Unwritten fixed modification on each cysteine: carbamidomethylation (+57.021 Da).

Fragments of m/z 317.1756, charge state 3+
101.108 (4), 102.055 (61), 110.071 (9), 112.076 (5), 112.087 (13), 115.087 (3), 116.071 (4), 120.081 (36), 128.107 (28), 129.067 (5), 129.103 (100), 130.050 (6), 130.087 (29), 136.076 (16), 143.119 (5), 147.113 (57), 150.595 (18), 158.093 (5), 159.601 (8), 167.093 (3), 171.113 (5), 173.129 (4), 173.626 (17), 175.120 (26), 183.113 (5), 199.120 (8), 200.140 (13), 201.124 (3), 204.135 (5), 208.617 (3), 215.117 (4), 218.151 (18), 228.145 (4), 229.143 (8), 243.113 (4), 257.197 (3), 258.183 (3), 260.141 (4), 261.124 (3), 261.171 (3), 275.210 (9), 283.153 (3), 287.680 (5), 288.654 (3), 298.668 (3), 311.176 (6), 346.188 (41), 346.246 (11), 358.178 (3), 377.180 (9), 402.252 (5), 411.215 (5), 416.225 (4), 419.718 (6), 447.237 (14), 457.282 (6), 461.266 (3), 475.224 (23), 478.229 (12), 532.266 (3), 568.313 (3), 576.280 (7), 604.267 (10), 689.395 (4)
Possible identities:
* [Acetyl]-RFEEAKK (medium)
Measured neutral mass: 948.505 Da
Fragment assignments: 101.11 -> imm K | 102.06 -> imm E | 112.09 -> imm R-NH3 | 120.08 -> imm F | 129.10 -> y1-H2O | 130.09 -> y1-NH3 | 147.11 -> y1 | 173.63 -> y3^2+ | 199.12 -> b1 | 229.14 -> y4-H2O^2+ | 257.20 -> y2-H2O | 258.18 -> y2-NH3 | 275.21 -> y2 | 311.18 -> parent-H2O^3+ | 346.19 -> b2 | 346.25 -> y3 | 447.24 -> a3 | 457.28 -> y4-H2O | 576.28 -> a4 | 604.27 -> b4

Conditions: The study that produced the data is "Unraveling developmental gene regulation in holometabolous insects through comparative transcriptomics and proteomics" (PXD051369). Species: Bombyx mori. The sample: material: whole animal; time: pupa, day 3 post-pupation; stage: pupa. The digest was prepared with trypsin. For these measurements the instrument was Orbitrap Exploris 480 and fragmentation was done by HCD.